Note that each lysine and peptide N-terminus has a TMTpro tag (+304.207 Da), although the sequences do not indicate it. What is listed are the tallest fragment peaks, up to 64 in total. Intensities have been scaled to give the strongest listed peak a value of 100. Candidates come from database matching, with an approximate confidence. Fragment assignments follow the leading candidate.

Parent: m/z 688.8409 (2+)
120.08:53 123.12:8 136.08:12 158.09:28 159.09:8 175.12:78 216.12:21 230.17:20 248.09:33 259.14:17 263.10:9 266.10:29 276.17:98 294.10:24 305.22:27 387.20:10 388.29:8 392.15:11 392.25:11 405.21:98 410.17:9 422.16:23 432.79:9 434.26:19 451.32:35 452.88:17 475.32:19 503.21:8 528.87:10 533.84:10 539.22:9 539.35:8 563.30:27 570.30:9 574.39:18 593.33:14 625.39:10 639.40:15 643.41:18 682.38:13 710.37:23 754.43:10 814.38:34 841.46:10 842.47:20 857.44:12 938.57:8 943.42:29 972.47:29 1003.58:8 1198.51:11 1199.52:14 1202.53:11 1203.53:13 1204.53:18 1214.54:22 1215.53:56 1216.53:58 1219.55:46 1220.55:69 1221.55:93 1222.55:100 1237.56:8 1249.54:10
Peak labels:
y1	175.12
y2	276.17
y3	405.21
y6	814.38
y7	943.42
b1	434.26
b2	563.30
b3	710.37
b4	857.44
b5	972.47
y1-NH3	158.09
y2-NH3	259.14
y3-H2O	387.20
y4-NH3	503.21
a3	682.38
int FDE	392.15
int FFD	410.17
int EFFD	539.22
imm F	120.08
tag ion	305.22
Hits:
1. EEFFDETR [confident, 99%]
Modifications: only the fixed ones; Calculated mass: 1375.6581 Da; Mass error: +6.7 ppm; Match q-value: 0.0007; From protein: Phosphatidylinositol 4,5-bisphosphate 3-kinase catalytic subunit alpha isoform (Pik3ca, P42337); Protein's organism: Mus musculus; Observed mass: 1375.667 Da; Order not fixed by the main ion series: none

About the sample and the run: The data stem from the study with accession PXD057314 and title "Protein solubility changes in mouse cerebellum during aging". The sample analysed here came from Mus musculus. Experimental condition: run type: fraction series; material: cerebellum; fraction: 30. Protease used: trypsin. The fragmentation method was HCD, and the measurements were made on Orbitrap Exploris 480.